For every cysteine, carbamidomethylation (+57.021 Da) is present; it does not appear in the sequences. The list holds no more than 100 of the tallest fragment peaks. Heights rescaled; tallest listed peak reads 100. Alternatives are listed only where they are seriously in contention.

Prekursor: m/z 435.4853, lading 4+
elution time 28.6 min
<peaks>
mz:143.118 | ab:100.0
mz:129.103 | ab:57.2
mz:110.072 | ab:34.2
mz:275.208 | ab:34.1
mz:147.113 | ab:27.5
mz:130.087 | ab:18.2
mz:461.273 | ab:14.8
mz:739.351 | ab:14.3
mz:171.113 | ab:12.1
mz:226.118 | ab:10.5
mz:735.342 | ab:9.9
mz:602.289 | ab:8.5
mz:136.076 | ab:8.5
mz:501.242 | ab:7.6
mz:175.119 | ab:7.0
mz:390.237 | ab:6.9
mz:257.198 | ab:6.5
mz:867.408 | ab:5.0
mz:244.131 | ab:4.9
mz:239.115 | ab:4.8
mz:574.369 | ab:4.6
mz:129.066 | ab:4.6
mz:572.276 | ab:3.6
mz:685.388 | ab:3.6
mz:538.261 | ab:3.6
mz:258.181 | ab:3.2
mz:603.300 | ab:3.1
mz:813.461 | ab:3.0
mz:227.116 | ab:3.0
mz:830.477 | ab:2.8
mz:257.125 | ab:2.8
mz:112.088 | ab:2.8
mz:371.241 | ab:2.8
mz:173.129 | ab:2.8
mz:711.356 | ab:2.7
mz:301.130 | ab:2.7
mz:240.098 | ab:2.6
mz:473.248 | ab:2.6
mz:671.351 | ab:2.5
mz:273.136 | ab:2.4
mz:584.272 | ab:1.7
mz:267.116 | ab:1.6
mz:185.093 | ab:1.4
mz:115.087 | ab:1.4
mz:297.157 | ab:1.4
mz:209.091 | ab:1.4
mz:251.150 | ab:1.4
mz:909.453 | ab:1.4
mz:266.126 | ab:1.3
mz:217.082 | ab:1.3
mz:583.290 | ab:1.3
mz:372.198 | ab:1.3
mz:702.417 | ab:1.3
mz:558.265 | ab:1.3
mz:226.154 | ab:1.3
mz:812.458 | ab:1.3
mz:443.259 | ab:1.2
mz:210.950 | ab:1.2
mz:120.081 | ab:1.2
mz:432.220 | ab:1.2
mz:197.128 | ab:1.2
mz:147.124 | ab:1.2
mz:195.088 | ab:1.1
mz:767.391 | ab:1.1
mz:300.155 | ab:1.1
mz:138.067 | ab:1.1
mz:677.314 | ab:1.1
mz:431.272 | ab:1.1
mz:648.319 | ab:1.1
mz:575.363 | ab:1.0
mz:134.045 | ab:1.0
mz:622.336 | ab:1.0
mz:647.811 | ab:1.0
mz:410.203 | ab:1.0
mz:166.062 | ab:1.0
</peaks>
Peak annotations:
- y1 +K, 147.113
- y2 +K, 275.208
- y3 +D, 390.237
- y4 +A, 461.273
- y6 +QL, 702.417
- y7 +Q, 830.477
- b2 +GL, 171.113
- b6, 671.351
- b8 +TH, 909.453
- b10(2+) +QQ, 583.290
- y1-H2O, 129.103
- y1-NH3, 130.087
- y2-H2O, 257.198
- y2-NH3, 258.181
- y4-H2O, 443.259
- y6-NH3, 685.388
- y7-H2O, 812.458
- a2, 143.118
- internal TH, 239.115
- internal DK, 244.131
- internal QQ, 257.125
- internal HQ, 266.126
- internal LAD, 300.155
- internal SRQ, 372.198
- internal SRQE, 501.242
- H immonium, 110.072
- R-NH3 immonium, 112.088
Rank 1: GLSRQETHQQLADKK (prob. 0.99)
Formula: C72H123N25O25
Precursor mass error: -0.1 ppm
Cleavages seen: 9 of 14
From protein: Small ribosomal subunit protein uS5m (MRPS5, P82675)
Position in protein: 352-366
Taxon: Homo sapiens
Precursor neutral mass: 1737.912 Da

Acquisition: The sample was taken from Homo sapiens. Conditions of this sample: strain: HEK293T; material: cells; method: Q Exactive, data-dependent MS/MS. Digestion enzyme: trypsin. Fragmentation was done with HCD.